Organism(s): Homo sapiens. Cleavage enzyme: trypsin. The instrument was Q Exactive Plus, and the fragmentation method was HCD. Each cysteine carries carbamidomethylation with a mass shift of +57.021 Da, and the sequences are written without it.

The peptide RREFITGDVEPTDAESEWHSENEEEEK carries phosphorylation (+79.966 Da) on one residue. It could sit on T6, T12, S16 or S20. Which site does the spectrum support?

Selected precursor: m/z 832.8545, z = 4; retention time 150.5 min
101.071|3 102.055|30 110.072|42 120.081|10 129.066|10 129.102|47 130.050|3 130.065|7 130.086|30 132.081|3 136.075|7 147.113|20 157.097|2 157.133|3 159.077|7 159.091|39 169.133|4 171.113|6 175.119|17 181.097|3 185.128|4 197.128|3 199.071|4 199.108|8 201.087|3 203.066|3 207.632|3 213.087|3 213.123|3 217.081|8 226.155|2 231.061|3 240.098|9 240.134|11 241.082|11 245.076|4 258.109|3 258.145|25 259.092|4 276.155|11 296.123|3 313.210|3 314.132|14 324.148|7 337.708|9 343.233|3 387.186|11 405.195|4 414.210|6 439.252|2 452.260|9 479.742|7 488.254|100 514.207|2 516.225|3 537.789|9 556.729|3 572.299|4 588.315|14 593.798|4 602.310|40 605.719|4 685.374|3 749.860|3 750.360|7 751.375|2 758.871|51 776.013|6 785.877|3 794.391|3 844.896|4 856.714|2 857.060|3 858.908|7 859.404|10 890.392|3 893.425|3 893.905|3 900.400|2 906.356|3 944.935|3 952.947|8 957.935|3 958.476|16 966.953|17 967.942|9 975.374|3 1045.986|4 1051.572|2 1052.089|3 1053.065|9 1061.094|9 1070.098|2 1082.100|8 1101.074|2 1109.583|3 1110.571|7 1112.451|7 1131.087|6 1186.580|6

The modification is assigned to S20: RREFITGDVEPTDAESEWHS(ph)ENEEEEK. S20, not S16, is consistent with y9++ at 605.719 and b17++ at 966.953. The site that agrees with b13++ at 758.871, b15++ at 858.908 and b17++ at 966.953 is S20 and not T12. A fit to b8++ at 488.254, b10++ at 602.310 and b13++ at 758.871 is obtained with S20 and not with T6.

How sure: 0.99
Peak annotations: [(147.113, "y1+"), (276.155, "y2+"), (405.195, "y3+"), (906.356, "y7+"), (605.719, "y9++"), (313.210, "b2+"), (488.254, "b8++"), (537.789, "b9++"), (602.310, "b10++"), (758.871, "b13++"), (794.391, "b14++"), (858.908, "b15++"), (966.953, "b17++"), (129.102, "y1-H2O+"), (130.086, "y1-NH3+"), (258.145, "y2-H2O+"), (387.186, "y3-H2O+"), (516.225, "y4-H2O+"), (975.374, "y8-H3PO4+"), (1112.451, "y9-H3PO4+"), (556.729, "y9-H3PO4++"), (572.299, "b4-NH3+"), (685.374, "b5-NH3+"), (958.476, "b8-NH3+"), (479.742, "b8-NH3++"), (1186.580, "b10-NH3+"), (593.798, "b10-NH3++"), (749.860, "b13-H2O++"), (750.360, "b13-NH3++"), (785.877, "b14-NH3++"), (893.425, "b16-H2O++"), (893.905, "b16-NH3++"), (957.935, "b17-H2O++"), (159.077, "internal TG"), (171.113, "internal PT-CO"), (181.097, "internal PT-H2O"), (199.071, "internal TD-H2O"), (199.108, "internal PT"), (201.087, "internal AE"), (217.081, "internal TD"), (241.082, "internal EE-H2O"), (259.092, "internal EE"), (296.123, "internal PTD-H2O"), (314.132, "internal PTD"), (324.148, "internal WH"), (102.055, "immonium E"), (110.072, "immonium H"), (120.081, "immonium F"), (159.091, "immonium W"), (859.404, "b15++ iso1")]